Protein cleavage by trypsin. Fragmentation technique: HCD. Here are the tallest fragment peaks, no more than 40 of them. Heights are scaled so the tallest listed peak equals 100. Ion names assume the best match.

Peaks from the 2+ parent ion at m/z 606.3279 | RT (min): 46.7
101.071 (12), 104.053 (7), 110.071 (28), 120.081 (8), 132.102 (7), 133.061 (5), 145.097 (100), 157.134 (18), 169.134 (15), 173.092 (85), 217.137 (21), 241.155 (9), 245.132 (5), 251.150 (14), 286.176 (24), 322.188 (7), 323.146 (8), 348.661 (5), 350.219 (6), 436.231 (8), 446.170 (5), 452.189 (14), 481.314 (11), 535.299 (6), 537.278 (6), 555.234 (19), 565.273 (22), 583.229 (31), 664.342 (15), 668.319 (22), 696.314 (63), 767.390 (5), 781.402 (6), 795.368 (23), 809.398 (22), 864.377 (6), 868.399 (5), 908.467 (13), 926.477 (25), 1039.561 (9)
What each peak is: y1 +L 132.102 | y4 +HLV 481.314 | y8 926.477 | y9 +I 1039.561 | b2 +TA 173.092 | b3 +I 286.176 | b8 868.399 | y8-H2O 908.467 | a2 145.097 | int IM-CO 217.137 | int IM 245.132 | int HL 251.150 | int AHL 322.188 | int NAH 323.146 | int HLV 350.219 | int NAHL 436.231 | int MENA 446.170 | int ENAH 452.189 | immonium M 104.053 | immonium H 110.071
Candidate peptides:
#1 TAIMENAHLVL, confident
Modified residues: none
Formula: C53H90N14O16S
Precursor mass error: +2.7 ppm
Explained intensity: 56%
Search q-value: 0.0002
Precursor neutral mass: 1210.641 Da
Termini: one end was not made by the enzyme
Residues whose order the peaks leave open: T1-A2, M4-A7, L9-V10